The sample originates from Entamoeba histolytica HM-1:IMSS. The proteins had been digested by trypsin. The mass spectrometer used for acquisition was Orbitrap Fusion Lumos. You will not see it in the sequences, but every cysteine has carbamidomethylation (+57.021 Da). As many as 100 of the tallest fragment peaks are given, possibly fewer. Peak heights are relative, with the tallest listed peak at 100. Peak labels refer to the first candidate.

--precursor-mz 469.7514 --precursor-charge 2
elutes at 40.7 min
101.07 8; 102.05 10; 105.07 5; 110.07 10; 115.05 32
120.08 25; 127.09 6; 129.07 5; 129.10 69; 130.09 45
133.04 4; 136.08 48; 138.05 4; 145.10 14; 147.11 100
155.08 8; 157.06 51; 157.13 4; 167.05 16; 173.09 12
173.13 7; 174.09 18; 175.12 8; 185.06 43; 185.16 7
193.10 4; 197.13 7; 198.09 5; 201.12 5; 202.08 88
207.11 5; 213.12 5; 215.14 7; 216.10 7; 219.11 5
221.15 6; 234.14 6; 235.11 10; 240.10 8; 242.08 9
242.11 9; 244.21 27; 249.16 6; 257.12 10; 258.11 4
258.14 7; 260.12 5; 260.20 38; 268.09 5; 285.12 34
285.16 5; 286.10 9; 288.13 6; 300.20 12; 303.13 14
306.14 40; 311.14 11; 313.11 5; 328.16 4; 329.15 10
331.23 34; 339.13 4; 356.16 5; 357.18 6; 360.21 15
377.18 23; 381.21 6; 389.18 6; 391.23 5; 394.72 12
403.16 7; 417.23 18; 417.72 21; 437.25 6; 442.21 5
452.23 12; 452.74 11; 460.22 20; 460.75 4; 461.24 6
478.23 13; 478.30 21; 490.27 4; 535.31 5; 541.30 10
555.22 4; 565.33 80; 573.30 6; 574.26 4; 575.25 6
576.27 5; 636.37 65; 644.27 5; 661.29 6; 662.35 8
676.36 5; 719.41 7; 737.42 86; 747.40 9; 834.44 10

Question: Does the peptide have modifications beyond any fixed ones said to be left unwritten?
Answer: No, there is none to report.

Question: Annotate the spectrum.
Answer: 120.08 imm F, 129.10 y1-H2O, 130.09 y1-NH3, 145.10 internal TA-CO, 147.11 y1, 155.08 internal TA-H2O, 173.09 internal TA, 174.09 a2, 185.06 b2-NH3, 198.09 internal NT-H2O, 202.08 b2, 207.11 internal SF-CO, 216.10 internal NT, 219.11 internal FA, 235.11 internal SF, 242.11 internal TAS-H2O, 260.12 internal TAS, 260.20 y2, 285.12 b3-H2O, 286.10 b3-NH3, 288.13 internal ASF-H2O, 303.13 b3, 306.14 internal ASF, 331.23 y3, 356.16 b4-H2O, 360.21 y7-H2O^2, 377.18 internal ASFA, 417.23 y8-H2O^2, 417.72 y8-NH3^2, 460.75 p-H2O^2, 461.24 p-NH3^2, 478.30 y4, 565.33 y5, 636.37 y6, 661.29 b7-H2O, 719.41 y7-H2O, 737.42 y7, 834.44 y8-NH3

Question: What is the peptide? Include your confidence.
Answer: SNTASFAIK, high, 99%

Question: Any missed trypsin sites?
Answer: Zero.